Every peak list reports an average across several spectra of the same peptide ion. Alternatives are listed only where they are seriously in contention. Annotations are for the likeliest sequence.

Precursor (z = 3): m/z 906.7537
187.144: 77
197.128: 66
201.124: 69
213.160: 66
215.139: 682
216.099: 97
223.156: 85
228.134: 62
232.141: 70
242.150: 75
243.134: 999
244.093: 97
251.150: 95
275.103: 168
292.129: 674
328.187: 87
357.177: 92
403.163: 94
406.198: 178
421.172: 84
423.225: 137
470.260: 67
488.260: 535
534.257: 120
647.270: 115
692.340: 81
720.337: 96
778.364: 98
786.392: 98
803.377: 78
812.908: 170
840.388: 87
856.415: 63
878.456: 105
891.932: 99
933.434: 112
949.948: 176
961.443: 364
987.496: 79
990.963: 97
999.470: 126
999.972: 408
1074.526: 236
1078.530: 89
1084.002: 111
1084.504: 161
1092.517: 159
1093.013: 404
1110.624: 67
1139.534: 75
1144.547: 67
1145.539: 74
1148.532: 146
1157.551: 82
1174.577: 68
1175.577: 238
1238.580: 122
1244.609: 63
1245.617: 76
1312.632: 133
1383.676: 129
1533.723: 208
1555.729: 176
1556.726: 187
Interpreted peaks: 215.139 [a2]; 228.134 [internal-NI]; 243.134 [b2]; 244.093 [internal-GDA]; 292.129 [internal-YQ]; 357.177 [internal-IGDA]; 403.163 [internal-WTN[Deamidated]]; 406.198 [b3]; 421.172 [internal-EYQ]; 534.257 [b4]; 647.270 [y6]; 692.340 [y13^2]; 720.337 [b5]; 778.364 [y15^2]; 803.377 [y7]; 891.932 [y17^2]; 949.948 [b17-NH3^2]; 961.443 [y9]; 990.963 [y19-H2O^2]; 999.972 [y19^2]; 1074.526 [y10]; 1084.002 [y20-H2O^2]; 1084.504 [y20-NH3^2]; 1093.013 [y20^2]; 1145.539 [b9-H2O]; 1148.532 [y21-NH3^2]; 1157.551 [y11-H2O]; 1175.577 [y11]; 1238.580 [y22^2]; 1312.632 [y12]; 1383.676 [y13]; 1555.729 [y15]; 1556.726 [y15 iso1]
Likeliest peptide: LEYQWTN[Deamidated]NIGDAHTIGTRPDN[Deamidated]GML
Confidence: 0.85
Also possible: LEYQWTNN[Deamidated]IGDAHTIGTRPDN[Deamidated]GML (0.15)
These differ only in where the modification sits.
Molecular formula: C117H176N32O41S; Theoretical neutral mass: 2717.2391 Da; Intensity explained: 67%; Backbone bonds with an ion: 13 of 23; Residues the ladder does not order: L1-E2, T6-N7, N8-I9, G10-D11, G16-T17, P19-L24

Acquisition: The sample was taken from Escherichia coli. These are HCD spectra.